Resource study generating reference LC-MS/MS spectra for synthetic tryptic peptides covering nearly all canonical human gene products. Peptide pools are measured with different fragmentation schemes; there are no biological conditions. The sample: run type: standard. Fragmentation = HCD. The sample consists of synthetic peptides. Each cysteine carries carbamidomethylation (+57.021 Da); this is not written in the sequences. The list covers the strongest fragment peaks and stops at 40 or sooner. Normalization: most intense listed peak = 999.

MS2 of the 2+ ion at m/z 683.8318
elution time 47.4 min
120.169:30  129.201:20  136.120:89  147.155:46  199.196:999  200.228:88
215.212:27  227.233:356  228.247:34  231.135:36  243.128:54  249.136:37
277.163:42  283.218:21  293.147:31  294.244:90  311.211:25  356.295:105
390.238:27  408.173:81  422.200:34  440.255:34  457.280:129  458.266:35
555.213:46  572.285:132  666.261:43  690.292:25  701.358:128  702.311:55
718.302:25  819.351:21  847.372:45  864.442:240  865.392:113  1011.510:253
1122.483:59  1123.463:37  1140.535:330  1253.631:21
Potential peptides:
  LIEFYEDYFK (confidence 60%)
Peak assignments: 1122.483 y8-H2O | 1123.463 y8-NH3